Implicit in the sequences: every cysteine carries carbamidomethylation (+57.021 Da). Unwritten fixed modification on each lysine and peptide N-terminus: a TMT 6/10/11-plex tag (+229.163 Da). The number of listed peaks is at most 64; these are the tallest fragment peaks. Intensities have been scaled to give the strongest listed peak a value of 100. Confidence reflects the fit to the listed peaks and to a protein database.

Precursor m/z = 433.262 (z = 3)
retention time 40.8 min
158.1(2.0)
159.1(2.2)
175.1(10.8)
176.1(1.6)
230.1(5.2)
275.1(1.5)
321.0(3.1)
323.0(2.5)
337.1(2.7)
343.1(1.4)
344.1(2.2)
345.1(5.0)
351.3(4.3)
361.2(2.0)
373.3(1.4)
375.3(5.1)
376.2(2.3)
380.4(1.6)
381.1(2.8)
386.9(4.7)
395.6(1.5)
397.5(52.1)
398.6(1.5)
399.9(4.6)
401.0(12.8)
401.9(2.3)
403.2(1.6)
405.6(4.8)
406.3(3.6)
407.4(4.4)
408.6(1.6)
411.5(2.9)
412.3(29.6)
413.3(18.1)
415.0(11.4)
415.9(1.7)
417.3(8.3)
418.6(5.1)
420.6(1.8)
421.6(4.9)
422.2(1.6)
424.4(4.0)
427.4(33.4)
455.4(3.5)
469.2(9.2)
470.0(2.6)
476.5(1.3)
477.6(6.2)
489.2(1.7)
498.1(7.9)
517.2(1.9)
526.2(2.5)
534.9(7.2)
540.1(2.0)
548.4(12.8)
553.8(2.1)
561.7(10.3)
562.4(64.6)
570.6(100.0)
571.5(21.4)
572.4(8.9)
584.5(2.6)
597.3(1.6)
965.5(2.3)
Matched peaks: 175.1 = y1; 351.3 = b2^2; 361.2 = y3; 401.0 = b3^2; 427.4 = precursor-H2O^3; 562.4 = b6^2; 597.3 = y5
First choice: NKVHGER (98%)
Modifications: only the fixed ones | Elemental formula: C50[13C]8H98N16[15N]2O15 | Monoisotopic mass: 1296.7668 Da | Matched intensity: 24% | Measured neutral mass: 1296.764 Da | Cleavage: one end was not made by the enzyme | Order taken from the database: N1-K2, G5-E6

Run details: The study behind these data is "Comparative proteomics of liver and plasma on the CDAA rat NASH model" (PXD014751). In terms of species, the sample is from Rattus norvegicus. Conditions of this sample: strain: Han Wistar (RjHan:WI); time: 12 weeks on diet; diet: CDAA and CSAA animals mixed in one TMT plex. Protease used: trypsin. For these measurements the instrument was Orbitrap Fusion Lumos and fragmentation was done by CID. Fragments were measured at unit resolution, so match them within 0.5 m/z.